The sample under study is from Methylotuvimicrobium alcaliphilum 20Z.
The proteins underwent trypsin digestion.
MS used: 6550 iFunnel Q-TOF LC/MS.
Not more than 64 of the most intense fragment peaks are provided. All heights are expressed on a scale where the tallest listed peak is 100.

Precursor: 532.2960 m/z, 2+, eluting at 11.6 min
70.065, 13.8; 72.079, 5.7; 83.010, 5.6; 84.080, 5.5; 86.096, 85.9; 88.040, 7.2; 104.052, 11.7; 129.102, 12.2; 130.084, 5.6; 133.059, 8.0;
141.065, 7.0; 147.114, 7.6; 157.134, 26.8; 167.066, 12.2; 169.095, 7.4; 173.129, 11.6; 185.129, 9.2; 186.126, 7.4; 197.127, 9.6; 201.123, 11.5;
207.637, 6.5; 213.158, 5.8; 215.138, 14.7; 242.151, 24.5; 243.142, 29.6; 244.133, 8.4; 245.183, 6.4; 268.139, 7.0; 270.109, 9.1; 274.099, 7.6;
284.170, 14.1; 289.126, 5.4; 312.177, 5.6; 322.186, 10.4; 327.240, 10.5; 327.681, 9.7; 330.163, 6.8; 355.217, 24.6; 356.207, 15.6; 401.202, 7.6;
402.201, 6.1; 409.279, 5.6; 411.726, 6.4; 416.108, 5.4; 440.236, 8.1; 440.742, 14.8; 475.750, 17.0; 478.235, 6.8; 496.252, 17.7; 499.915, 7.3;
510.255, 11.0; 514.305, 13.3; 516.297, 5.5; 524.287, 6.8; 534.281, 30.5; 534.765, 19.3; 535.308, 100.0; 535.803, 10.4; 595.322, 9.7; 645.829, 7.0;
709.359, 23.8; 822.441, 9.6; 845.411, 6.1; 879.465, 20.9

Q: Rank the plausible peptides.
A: IAGINVPDHK
Probability correct: 99%

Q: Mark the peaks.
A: y1 at 147.114; y2 at 284.170; y4 at 496.252; y5 at 595.322; y6 at 709.359; y7 at 822.441; y7(2+) at 411.726; y8 at 879.465; y8(2+) at 440.236; y9(2+) at 475.750; b2 at 185.129; b3 at 242.151; y1-18 at 129.102; y1-17 at 130.084; y4-18 at 478.235; a2 at 157.134; Imm-P at 70.065; Imm-V at 72.079; Imm-K-17 at 84.080; Imm-L/I at 86.096; Imm-D at 88.040

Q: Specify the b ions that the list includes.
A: b2 and b3.

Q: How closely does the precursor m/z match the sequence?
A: The m/z calculates to 532.2984, so the error is -4.5 ppm.

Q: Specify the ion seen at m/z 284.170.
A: The peak at m/z 284.170 is y2: the last 2 residues (HK), charge 1+.